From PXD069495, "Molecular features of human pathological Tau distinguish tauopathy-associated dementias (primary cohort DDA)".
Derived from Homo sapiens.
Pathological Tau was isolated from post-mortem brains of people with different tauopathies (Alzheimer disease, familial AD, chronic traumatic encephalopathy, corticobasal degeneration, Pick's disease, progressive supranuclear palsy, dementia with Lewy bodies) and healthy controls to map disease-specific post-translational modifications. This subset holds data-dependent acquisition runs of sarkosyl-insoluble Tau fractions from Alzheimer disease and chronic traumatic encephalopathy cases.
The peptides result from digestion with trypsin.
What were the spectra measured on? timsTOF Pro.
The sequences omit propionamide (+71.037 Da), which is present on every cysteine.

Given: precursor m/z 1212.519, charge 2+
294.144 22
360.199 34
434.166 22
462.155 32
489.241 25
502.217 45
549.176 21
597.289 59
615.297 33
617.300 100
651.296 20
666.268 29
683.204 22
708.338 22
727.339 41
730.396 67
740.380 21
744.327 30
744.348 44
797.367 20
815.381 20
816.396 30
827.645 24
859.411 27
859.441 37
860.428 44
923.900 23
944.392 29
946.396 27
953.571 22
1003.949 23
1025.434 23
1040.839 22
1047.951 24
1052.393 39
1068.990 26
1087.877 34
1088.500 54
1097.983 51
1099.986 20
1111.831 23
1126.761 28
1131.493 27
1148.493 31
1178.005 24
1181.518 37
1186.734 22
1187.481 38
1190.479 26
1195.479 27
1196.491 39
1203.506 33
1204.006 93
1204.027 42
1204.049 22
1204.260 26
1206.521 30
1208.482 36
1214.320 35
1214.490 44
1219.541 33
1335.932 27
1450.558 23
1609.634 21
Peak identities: y3+ = 360.199 | y4+ = 489.241 | y5+ = 617.300 | y6+ = 730.396 | y7+ = 859.441 | y9+ = 1088.500 | y10+ = 1219.541 | y13+ = 1609.634 | y18++ = 1047.951 | b5+ = 502.217 | b6+ = 615.297 | b7+ = 744.348 | b8+ = 815.381 | b13+ = 1450.558 | y11-NH3++ = 666.268 | b6-H2O+ = 597.289 | b8-H2O+ = 797.367 | b9-H2O+ = 944.392 | b11-H2O+ = 1187.481 | parent-H2O++ = 1203.506 | parent-NH3++ = 1204.006
Top candidate: ETVGDLEAM[+15.9949]NEMNDELQENAR
Est. probability: 0.98
Modified residues: oxidation on M9
Formula: C95H154N28O42S2
Backbone bonds with an ion: 13 of 20
Species: Homo sapiens
Neutral mass: 2423.023 Da